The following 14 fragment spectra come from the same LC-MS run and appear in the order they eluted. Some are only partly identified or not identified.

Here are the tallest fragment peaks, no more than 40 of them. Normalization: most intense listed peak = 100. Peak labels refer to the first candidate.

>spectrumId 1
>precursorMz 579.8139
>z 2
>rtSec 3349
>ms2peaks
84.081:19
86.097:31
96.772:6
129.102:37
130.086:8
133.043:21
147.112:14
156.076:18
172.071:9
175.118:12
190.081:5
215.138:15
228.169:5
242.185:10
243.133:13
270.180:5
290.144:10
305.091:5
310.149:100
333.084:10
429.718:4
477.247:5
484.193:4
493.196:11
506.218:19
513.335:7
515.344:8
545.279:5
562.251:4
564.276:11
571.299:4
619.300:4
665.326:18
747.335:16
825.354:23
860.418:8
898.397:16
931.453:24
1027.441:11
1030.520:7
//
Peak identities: {"175.118": "y1", "545.279": "y5", "747.335": "y7", "860.418": "y8", "931.453": "y9", "1030.520": "y10", "228.169": "b2", "571.299": "precursor-17(2+)", "84.081": "imm. K-17", "86.097": "imm. L/I"}
Sequence: KVAISDNAQGR (0.99)
Chemical formula: C47H83N17O17

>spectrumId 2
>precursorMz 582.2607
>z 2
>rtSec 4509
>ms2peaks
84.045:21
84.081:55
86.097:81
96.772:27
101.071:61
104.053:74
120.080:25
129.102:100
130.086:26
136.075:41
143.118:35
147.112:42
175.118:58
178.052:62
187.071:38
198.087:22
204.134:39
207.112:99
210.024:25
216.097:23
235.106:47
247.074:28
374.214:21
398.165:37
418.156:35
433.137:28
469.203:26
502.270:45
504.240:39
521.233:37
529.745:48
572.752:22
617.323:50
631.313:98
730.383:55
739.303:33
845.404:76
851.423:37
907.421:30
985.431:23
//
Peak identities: {"175.118": "y1", "374.214": "y3", "502.270": "y4", "631.313": "y5", "730.383": "y6", "845.404": "y7", "187.071": "b2", "433.137": "b4", "572.752": "precursor-18(2+)", "84.045": "imm. E-18", "101.071": "imm. Q", "104.053": "imm. M"}
Sequence: ADMDVEQAQR with an M+1 precursor (0.99)
Chemical formula: C45H75N15O19S

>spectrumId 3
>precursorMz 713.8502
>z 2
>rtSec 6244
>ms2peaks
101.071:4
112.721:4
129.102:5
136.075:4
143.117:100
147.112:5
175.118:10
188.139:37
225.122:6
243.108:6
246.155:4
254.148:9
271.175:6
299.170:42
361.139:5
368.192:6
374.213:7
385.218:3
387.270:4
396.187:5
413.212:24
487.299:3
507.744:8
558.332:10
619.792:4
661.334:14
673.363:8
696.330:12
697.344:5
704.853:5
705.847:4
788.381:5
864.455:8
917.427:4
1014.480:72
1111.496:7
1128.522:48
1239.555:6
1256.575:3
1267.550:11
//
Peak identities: {"175.118": "y1", "246.155": "y2", "374.213": "y3", "487.299": "y4", "558.332": "y5", "673.363": "y6", "788.381": "y7", "917.427": "y8", "1014.480": "y9", "507.744": "y9(2+)", "1128.522": "y10", "1256.575": "y11", "299.170": "b2", "413.212": "b3", "1111.496": "y10-17", "1239.555": "y11-17", "619.792": "y11-18(2+)", "396.187": "b3-17", "143.117": "a1", "271.175": "a2", "385.218": "a3", "243.108": "internal-QN", "101.071": "imm. Q"}
Sequence: (cam)-LQNPEDDAIQAR (0.75)

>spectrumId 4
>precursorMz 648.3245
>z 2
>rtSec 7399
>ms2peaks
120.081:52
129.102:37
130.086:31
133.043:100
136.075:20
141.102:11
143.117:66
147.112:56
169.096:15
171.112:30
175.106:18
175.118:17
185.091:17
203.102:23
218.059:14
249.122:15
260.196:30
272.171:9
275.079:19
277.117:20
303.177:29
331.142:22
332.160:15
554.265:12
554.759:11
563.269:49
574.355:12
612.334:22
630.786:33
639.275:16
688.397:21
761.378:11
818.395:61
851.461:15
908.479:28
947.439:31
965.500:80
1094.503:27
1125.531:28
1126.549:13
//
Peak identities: {"147.112": "y1", "260.196": "y2", "574.355": "y5", "688.397": "y6", "851.461": "y7", "908.479": "y8", "965.500": "y9", "1125.531": "y10", "563.269": "y10(2+)", "171.112": "b2", "331.142": "b3", "129.102": "y1-18", "130.086": "y1-17", "554.265": "y10-18(2+)", "554.759": "y10-17(2+)", "143.117": "a2", "218.059": "internal-C(cam)G", "275.079": "internal-C(cam)GG", "133.043": "imm. C(cam)", "136.075": "imm. Y"}
Sequence: GLC(cam)GGYNTNVIK (0.50); else GLC(cam)GGYNSNIIK (0.40)
Another sequence also explains some of the peaks.

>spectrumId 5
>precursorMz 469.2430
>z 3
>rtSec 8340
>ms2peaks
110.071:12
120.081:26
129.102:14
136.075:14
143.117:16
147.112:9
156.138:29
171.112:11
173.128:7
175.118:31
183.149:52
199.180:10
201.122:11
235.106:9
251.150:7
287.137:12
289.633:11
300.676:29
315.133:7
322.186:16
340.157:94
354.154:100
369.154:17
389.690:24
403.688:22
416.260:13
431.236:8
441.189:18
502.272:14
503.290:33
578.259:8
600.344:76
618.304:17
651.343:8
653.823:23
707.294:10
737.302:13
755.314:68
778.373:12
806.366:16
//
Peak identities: {"175.118": "y1", "416.260": "y4", "503.290": "y5", "600.344": "y6", "300.676": "y6(2+)", "618.304": "y12(2+)", "653.823": "y13(2+)", "171.112": "b2", "143.117": "a2"}
Sequence: VAVGVNEVPSGLAR and a potassium ion in place of a proton (+37.956 Da), position not fixed by the fragments (0.40)

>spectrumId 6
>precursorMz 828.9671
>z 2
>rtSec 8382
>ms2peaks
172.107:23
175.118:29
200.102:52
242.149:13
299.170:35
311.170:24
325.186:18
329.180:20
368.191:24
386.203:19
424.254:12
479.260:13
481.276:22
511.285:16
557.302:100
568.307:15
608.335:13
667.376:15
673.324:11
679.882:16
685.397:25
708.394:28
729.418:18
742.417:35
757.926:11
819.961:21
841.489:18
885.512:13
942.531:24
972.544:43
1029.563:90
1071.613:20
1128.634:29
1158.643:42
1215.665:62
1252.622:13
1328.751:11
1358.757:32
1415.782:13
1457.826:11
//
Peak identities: no assignments
Sequence: unidentified

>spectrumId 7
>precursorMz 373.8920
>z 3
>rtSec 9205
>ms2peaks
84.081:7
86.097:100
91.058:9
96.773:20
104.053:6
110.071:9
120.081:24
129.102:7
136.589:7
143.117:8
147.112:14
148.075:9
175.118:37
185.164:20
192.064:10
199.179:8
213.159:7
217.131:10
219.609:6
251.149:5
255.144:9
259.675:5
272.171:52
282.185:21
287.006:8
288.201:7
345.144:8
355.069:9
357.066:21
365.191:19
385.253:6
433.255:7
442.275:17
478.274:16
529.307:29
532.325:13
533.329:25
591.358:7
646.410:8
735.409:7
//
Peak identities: {"175.118": "y1", "272.171": "y2", "136.589": "y2(2+)", "385.253": "y3", "442.275": "y4", "529.307": "y5", "365.191": "b3", "478.274": "b4", "591.358": "b5", "735.409": "b7", "255.144": "y2-17", "251.149": "internal-LH", "86.097": "imm. L/I", "110.071": "imm. H"}
Sequence: (cam)-GLHLLSGLPR (0.55); else GLH(cam)LLSGLPR (0.20)
These differ only in where the modification sits.

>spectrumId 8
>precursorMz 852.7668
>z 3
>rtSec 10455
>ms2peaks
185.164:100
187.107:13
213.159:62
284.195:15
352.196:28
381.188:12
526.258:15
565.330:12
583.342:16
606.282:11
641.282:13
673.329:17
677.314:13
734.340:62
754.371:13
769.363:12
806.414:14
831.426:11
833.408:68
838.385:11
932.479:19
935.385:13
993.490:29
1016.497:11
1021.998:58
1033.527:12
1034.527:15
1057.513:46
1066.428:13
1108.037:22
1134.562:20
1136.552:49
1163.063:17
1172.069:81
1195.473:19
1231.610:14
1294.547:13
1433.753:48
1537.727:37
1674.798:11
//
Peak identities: {"352.196": "y3", "526.258": "y5", "641.282": "y6", "754.371": "y7", "1537.727": "y14", "769.363": "y14(2+)", "1674.798": "y15", "993.490": "y18(2+)", "1021.998": "y19(2+)", "1057.513": "y20(2+)", "1108.037": "y21(2+)", "1136.552": "y22(2+)", "1172.069": "y23(2+)", "213.159": "b2", "284.195": "b3", "1163.063": "y23-18(2+)", "185.164": "a2"}
Sequence: LVAGTAGPTIHPQLDMAQLDSSPVH with an M+1 precursor (0.99)
Chemical formula: C111H179N31O36S

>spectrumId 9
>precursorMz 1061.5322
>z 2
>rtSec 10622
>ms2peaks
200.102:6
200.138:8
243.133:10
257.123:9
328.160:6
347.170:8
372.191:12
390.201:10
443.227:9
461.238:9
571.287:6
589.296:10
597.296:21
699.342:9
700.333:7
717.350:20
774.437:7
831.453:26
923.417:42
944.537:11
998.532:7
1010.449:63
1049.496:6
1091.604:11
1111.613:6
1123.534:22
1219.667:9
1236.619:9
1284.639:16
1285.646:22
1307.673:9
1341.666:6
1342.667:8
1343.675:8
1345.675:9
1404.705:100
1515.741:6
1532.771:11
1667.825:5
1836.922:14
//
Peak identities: {"597.296": "y5", "923.417": "y9", "1010.449": "y10", "1123.534": "y11", "1236.619": "y12", "1404.705": "y14", "1532.771": "y15", "243.133": "b2", "390.201": "b3", "461.238": "b4", "589.296": "b5", "717.350": "b6", "998.532": "b9", "1111.613": "b10", "1515.741": "y15-17", "372.191": "b3-18", "443.227": "b4-18", "571.287": "b5-18", "699.342": "b6-18", "700.333": "b6-17", "200.102": "internal-AQ", "257.123": "internal-QQ", "328.160": "internal-AQQ", "347.170": "internal-FAQ"}
Sequence: ELFAQQPALISPGGN(deam)AYTSR with an M+1 precursor (0.90)
Chemical formula: C94H145N25O31

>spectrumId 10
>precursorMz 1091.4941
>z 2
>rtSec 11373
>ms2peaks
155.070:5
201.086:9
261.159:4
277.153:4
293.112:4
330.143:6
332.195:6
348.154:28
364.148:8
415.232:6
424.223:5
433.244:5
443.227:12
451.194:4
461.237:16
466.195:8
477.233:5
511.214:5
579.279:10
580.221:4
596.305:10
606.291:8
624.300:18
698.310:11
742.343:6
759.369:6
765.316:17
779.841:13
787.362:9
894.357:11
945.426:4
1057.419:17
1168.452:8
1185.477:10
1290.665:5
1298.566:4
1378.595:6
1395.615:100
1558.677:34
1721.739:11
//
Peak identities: {"451.194": "y3", "765.316": "y6", "894.357": "y7", "1057.419": "y8", "1185.477": "y9", "1298.566": "y10", "1395.615": "y11", "698.310": "y11(2+)", "1558.677": "y12", "779.841": "y12(2+)", "1721.739": "y13", "201.086": "b2", "348.154": "b3", "461.237": "b4", "624.300": "b5", "787.362": "b6", "1168.452": "y9-17", "1378.595": "y11-17", "330.143": "b3-18", "443.227": "b4-18", "606.291": "b5-18", "433.244": "a4", "596.305": "a5", "759.369": "a6", "261.159": "internal-FL", "277.153": "internal-LY", "293.112": "internal-YE", "332.195": "internal-AFL", "424.223": "internal-FLY"}
Sequence: EAFLYYPIQYEGQEC(cam)SK(cam) (0.55); else EAFLYYPIQYEGQE(cam)C(cam)SK (0.10)
These differ only in where the modification sits.

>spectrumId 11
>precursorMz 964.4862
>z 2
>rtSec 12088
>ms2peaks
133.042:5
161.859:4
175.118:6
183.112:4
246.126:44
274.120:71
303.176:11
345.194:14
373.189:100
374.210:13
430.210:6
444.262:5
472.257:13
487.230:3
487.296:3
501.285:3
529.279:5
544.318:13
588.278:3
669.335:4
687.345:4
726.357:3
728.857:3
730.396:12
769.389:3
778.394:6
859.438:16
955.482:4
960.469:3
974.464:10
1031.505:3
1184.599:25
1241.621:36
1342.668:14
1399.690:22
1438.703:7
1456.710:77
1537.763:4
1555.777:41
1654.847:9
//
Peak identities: {"175.118": "y1", "303.176": "y3", "374.210": "y4", "487.296": "y5", "544.318": "y6", "730.396": "y7", "859.438": "y8", "974.464": "y9", "1184.599": "y11", "1241.621": "y12", "1342.668": "y13", "1399.690": "y14", "1456.710": "y15", "728.857": "y15(2+)", "1555.777": "y16", "778.394": "y16(2+)", "1654.847": "y17", "274.120": "b2", "373.189": "b3", "472.257": "b4", "529.279": "b5", "687.345": "b7", "1438.703": "y15-18", "1537.763": "y16-18", "769.389": "y16-18(2+)", "669.335": "b7-18", "726.357": "b8-18", "133.042": "a1", "246.126": "a2", "345.194": "a3", "444.262": "a4", "501.285": "a5", "955.482": "precursor-18(2+)"}
Sequence: C(cam)LVVGGTGPLDEWGIAGAR (0.99)
Chemical formula: C84H134N24O26S

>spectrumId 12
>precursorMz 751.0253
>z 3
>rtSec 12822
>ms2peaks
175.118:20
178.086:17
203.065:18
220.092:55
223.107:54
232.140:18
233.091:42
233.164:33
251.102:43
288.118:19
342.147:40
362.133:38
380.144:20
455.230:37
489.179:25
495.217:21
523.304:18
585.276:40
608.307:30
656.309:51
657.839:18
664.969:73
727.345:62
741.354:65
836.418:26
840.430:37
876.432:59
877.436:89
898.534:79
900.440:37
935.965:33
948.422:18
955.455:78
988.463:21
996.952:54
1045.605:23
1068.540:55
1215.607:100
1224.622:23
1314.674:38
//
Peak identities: {"175.118": "y1", "232.140": "y2", "585.276": "y5", "656.309": "y6", "727.345": "y7", "840.430": "y8", "955.455": "y9", "1068.540": "y10", "1215.607": "y11", "608.307": "y11(2+)", "1314.674": "y12", "657.839": "y12(2+)", "836.418": "y15(2+)", "900.440": "y17(2+)", "935.965": "y18(2+)", "251.102": "b2", "380.144": "b3", "233.091": "b2-18", "362.133": "b3-18", "223.107": "a2", "288.118": "internal-SEA"}
Sequence: YSEAGADELVFLDIAASHEGR with an M+1 precursor (0.99)
Chemical formula: C98H148N26O35

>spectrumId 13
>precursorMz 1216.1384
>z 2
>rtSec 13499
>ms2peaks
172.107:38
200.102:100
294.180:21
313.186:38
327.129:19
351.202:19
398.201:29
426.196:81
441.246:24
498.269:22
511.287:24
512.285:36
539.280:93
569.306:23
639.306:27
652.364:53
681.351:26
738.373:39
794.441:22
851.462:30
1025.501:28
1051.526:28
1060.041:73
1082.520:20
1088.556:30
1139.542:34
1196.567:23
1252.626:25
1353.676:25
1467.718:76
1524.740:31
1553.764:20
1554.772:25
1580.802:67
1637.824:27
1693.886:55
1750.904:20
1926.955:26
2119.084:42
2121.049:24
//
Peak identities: {"294.180": "y2", "441.246": "y3", "512.285": "y4", "1025.501": "y9", "1139.542": "y10", "1252.626": "y11", "1353.676": "y12", "1467.718": "y13", "1580.802": "y14", "1693.886": "y15", "2119.084": "y20", "1060.041": "y20(2+)", "200.102": "b2", "313.186": "b3", "639.306": "b7", "738.373": "b8", "851.462": "b9", "1051.526": "y20-17(2+)", "2121.049": "b21-17", "172.107": "a2", "327.129": "internal-PDGG", "426.196": "internal-PDGGV", "539.280": "internal-PDGGVI"}
Sequence: (cam)-AALPDGGVIINTLNGDQNVAFFK (0.75)

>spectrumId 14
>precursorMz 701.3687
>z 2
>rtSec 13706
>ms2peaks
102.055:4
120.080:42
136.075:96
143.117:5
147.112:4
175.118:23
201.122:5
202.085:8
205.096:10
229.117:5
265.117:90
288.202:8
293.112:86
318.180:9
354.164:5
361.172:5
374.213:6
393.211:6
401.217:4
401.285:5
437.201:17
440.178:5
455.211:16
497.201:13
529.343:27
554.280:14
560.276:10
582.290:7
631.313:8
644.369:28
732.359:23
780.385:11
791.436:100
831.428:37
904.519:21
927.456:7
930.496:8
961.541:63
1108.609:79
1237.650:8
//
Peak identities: {"175.118": "y1", "288.202": "y2", "401.285": "y3", "529.343": "y4", "644.369": "y5", "791.436": "y6", "904.519": "y7", "961.541": "y8", "1108.609": "y9", "1237.650": "y10", "293.112": "b2", "440.178": "b3", "497.201": "b4", "265.117": "a2", "205.096": "internal-FG", "318.180": "internal-FGI", "102.055": "imm. E", "120.080": "imm. F", "136.075": "imm. Y"}
Sequence: YEFGIFN(deam)QLIR with an M+1 precursor (0.80); else YEFGIFDQLIR with an M+1 precursor (0.10)

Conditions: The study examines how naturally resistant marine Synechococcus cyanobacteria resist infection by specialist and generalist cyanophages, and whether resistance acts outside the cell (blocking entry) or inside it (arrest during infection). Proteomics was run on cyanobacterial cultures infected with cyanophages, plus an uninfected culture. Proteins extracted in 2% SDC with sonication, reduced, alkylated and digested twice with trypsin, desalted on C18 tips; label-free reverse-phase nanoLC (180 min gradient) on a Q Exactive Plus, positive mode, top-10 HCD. Sample details: organism: Synechococcus; treatment: cyanophage infection. The digesting enzyme was trypsin. Fragmentation used: HCD.